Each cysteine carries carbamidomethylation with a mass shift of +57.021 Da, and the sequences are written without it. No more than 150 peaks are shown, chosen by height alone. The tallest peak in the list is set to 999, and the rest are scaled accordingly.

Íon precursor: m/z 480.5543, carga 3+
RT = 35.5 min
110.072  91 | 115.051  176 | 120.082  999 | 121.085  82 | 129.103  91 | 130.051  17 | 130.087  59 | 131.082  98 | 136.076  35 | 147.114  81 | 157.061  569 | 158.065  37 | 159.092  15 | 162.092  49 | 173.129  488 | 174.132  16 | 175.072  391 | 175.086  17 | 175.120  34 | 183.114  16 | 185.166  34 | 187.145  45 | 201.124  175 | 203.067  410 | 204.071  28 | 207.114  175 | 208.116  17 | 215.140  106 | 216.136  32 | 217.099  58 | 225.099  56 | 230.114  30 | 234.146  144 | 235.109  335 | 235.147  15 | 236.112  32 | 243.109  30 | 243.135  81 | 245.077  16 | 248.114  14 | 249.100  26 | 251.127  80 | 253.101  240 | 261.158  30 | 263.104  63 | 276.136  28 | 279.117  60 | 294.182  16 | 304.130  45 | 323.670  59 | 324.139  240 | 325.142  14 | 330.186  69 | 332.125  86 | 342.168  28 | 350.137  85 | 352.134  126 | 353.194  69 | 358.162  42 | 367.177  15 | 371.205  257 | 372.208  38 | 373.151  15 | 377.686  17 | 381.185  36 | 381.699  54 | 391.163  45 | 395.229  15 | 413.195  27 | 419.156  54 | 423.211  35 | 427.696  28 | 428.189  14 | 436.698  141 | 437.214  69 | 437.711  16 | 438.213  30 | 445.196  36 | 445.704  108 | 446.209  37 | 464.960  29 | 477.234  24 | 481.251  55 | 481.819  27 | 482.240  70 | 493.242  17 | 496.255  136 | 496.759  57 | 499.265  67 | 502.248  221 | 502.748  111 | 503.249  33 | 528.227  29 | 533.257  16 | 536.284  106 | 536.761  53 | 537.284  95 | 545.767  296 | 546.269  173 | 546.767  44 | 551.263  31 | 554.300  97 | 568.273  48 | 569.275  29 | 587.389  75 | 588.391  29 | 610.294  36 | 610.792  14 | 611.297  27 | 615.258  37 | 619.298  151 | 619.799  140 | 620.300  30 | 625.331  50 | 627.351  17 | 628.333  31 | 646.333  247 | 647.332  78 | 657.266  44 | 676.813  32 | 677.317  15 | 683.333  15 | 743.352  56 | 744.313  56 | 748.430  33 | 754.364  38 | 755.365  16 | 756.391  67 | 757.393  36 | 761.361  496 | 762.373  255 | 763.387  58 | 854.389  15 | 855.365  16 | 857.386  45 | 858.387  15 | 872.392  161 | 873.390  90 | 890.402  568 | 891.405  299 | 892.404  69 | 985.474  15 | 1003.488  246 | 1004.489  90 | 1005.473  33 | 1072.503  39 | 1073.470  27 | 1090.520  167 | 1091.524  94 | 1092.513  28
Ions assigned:
- y1, 147.114
- y2, 234.146
- y3, 371.205
- y4, 499.265
- y5, 646.333
- y5(2+), 323.670
- y6, 761.361
- y6(2+), 381.185
- y7, 890.402
- y7(2+), 445.704
- y8, 1003.488
- y8(2+), 502.248
- y9, 1090.520
- y9(2+), 545.767
- y10(2+), 619.298
- y11(2+), 676.813
- b2, 203.067
- b3, 350.137
- y1-H2O, 129.103
- y1-NH3, 130.087
- y2-H2O, 216.136
- y3-H2O, 353.194
- y4-H2O, 481.251
- y4-NH3, 482.240
- y6-H2O, 743.352
- y7-H2O, 872.392
- y7-H2O(2+), 436.698
- y8-H2O, 985.474
- y8-H2O(2+), 493.242
- y9-H2O, 1072.503
- y9-H2O(2+), 536.761
- y10-H2O(2+), 610.294
- b3-H2O, 332.125
- b4-H2O, 419.156
- a2, 175.072
- internal-SL-CO, 173.129
- internal-SL-H2O, 183.114
- internal-SL, 201.124
- internal-FS-CO, 207.114
- internal-LE-CO, 215.140
- internal-FS-H2O, 217.099
- internal-HS, 225.099
- internal-FS, 235.109
- internal-LE, 243.135
- internal-ED, 245.077
- internal-N[Deamidated]F, 263.104
- internal-FQ, 276.136
- internal-LED, 358.162
- internal-DFQ, 391.163
- internal-FQH, 413.195
- internal-SLED, 445.196
- internal-FSLE, 477.234
- immonium H, 110.072
- immonium F, 120.082
- immonium F M+1, 121.085
- internal-SL-CO M+1, 174.132
- b2 M+1, 204.071
- internal-FS-CO M+1, 208.116
- y2 M+1, 235.147
- internal-FS M+1, 236.112
- y3 M+1, 372.208
- y7(2+) M+1, 446.209
- y8(2+) M+1, 502.748
- y8(2+) M+2, 503.249
- y9(2+) M+1, 546.269
- y9(2+) M+2, 546.767
- y10-H2O(2+) M+1, 610.792
- y10(2+) M+1, 619.799
- y10(2+) M+2, 620.300
- y5 M+1, 647.332
- y11(2+) M+1, 677.317
- y7-H2O M+1, 873.390
- y7 M+1, 891.405
- y7 M+2, 892.404
- y8 M+1, 1004.489
- y9 M+1, 1091.524
Sequence: SN[Deamidated]FSLEDFQHSK, probability 99%
Theoretical neutral mass: 1438.6365 Da
Error: +3.2 ppm
Explained intensity: 69%
Bonds covered: 11 of 11
Observed mass: 1438.641 Da
Order not shown by the fragments: none

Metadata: organism=Homo sapiens. Protein digestion was performed with trypsin. Frag. method: HCD.